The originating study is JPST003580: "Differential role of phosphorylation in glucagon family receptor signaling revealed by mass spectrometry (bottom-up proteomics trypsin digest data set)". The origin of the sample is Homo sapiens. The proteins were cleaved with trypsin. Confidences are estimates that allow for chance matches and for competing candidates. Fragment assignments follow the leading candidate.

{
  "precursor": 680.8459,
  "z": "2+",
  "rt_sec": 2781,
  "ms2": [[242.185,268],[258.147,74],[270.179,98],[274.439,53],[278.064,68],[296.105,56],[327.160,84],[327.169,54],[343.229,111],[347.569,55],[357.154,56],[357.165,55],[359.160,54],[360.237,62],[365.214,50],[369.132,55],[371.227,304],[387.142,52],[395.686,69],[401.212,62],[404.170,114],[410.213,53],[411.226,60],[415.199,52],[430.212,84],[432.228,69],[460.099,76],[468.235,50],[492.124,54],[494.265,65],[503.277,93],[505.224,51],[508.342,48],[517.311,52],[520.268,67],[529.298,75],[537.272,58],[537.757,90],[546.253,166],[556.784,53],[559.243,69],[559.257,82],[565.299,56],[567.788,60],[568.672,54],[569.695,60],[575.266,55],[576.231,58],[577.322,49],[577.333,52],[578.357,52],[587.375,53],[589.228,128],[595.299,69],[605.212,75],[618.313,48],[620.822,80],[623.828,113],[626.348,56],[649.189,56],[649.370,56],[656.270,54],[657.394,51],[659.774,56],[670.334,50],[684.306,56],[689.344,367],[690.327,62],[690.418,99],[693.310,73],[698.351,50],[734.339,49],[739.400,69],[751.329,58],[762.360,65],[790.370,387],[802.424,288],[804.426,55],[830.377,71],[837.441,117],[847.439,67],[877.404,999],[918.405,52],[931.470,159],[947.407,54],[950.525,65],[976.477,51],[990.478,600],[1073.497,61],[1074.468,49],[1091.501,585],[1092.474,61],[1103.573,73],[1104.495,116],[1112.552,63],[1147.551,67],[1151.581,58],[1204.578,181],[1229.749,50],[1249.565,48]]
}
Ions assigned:
503.277: y(4)
618.313: y(5)
689.344: y(6)
802.424: y(7)
931.470: y(8)
1091.501: y(9)
546.253: y(9)²⁺
1204.578: y(10)
270.179: b(2)
430.212: b(3)
559.257: b(4)
1073.497: y(9)-H2O
1074.468: y(9)-NH3
242.185: a(2)
First choice: [Carbamidomethyl]-VLC[Carbamidomethyl]ELADLQDK
Conf.: likely, 80%
Other contenders: none of these (unlikely, 20%)